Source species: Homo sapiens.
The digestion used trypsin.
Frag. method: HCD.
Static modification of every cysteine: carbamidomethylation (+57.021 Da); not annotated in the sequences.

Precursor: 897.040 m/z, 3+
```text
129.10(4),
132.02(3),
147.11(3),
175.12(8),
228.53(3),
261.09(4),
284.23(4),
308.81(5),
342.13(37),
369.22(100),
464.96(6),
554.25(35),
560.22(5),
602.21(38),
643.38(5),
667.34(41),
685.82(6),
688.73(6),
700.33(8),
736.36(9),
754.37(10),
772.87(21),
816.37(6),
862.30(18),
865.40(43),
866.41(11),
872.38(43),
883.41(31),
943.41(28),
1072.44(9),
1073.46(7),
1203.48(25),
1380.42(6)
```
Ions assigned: 175.12 y1; 342.13 PED internal; 369.22 y3; 602.21 PEDME internal; 700.33 y6; 872.38 y8; 943.41 y9; 1072.44 y10; 1203.48 y11
Assignment: [+42.0106]-AGEQQLSEPEDMEMEAGDTDDPPR - 90%
Modifications: acetylation on the N-terminus | Formula: C107H165N29O48S2 | Calculated monoisotopic mass: 2688.0803 Da | Share of listed intensity explained: 50% | Protein: Ubiquitin carboxyl-terminal hydrolase 7 (USP7, Q93009) | Protein's organism: Homo sapiens | Measured neutral mass: 2688.098 Da | Residues whose order the peaks leave open: A1-E13, G17-D18, T19-D21